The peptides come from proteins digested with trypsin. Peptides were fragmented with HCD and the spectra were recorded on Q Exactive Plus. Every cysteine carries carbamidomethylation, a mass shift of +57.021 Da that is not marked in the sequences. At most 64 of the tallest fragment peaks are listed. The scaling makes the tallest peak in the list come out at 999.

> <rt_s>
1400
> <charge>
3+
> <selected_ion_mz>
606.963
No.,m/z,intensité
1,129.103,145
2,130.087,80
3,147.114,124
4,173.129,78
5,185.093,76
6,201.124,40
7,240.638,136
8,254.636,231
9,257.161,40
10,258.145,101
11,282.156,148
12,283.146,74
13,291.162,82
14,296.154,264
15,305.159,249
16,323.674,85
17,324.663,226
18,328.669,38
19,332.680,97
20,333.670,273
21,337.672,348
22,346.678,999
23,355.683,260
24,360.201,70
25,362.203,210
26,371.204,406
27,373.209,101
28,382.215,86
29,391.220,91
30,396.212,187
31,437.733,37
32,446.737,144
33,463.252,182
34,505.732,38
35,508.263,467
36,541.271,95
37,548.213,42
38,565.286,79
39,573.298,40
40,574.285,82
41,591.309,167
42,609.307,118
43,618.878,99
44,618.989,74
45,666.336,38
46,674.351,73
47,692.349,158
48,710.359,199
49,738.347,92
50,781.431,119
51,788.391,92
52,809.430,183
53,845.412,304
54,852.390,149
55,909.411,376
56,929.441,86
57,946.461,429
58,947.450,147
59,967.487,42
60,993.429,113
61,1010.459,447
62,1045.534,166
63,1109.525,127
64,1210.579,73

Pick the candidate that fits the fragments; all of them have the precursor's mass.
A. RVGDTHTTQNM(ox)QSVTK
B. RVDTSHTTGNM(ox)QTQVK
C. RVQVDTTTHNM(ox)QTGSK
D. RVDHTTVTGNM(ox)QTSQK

D fits best. How many b and y ions match? 3 for A, 2 for B, 2 for C and 21 for D.

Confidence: 99%
Peak identities:
129.103,y1-H2O
130.087,y1-NH3
147.114,y1
173.129,int(TV-CO)
201.124,int(TV)
254.636,b4 2+
257.161,y2-H2O
258.145,y2-NH3
305.159,b5 2+
346.678,b6-H2O 2+
355.683,b6 2+
362.203,y3
371.204,b3
396.212,b7-H2O 2+
446.737,b8-H2O 2+
463.252,y4
505.732,y9 2+
508.263,b4
541.271,b10 2+
573.298,y5-H2O
574.285,y5-NH3
591.309,y5
609.307,b5
674.351,y6-CH4SO
692.349,b6-H2O
710.359,b6
738.347,y6
781.431,a7
788.391,y7-CH4SO
809.430,b7
845.412,y8-CH4SO
852.390,y7
909.411,y8
946.461,y9-CH4SO
967.487,b9
993.429,y9-NH3
1010.459,y9
1045.534,y10-CH4SO
1109.525,y10
1210.579,y11